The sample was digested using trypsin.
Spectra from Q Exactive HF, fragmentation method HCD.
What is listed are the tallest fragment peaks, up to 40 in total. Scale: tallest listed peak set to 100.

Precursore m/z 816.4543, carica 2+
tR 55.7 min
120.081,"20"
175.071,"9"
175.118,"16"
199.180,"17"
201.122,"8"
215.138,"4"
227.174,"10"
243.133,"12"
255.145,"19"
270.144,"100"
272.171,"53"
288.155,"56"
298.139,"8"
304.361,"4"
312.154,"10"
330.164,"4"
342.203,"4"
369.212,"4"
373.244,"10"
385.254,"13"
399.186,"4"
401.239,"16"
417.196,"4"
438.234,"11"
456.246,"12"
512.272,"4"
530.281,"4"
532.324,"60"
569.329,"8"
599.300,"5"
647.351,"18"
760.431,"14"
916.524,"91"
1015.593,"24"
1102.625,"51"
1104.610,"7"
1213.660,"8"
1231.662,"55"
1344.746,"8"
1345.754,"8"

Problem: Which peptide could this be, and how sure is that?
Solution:
1. SSLIESVVGLDFLPR [confident, 99%]

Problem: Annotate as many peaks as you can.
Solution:
b_3-H2O+ 270.144
y_8+ 916.524
y_4+ 532.324
b_3+ 288.155
y_11+ 1231.662
y_2+ 272.171
y_10+ 1102.625
y_9+ 1015.593
immonium F 120.081
y_2-NH3+ 255.145
y_5+ 647.351
int(LI-CO) 199.180
y_1+ 175.118
b_4+ 401.239
y_6+ 760.431
y_3+ 385.254
int(IE) 243.133
int(IES-H2O) 312.154
int(LI) 227.174
a_4+ 373.244
b_2+ 175.071
y_12+ 13C 1345.754
y_11-H2O+ 1213.660
int(SL) 201.122
y_12+ 1344.746
b_6-H2O+ 599.300
int(IE-CO) 215.138
b_5-H2O+ 512.272
b_5+ 530.281
int(IES) 330.164

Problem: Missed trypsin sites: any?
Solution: Count: 0.

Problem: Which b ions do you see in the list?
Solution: b2, b3, b4 and b5.

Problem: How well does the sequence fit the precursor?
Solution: The error is +0.6 ppm, given a calculated m/z of 816.4538.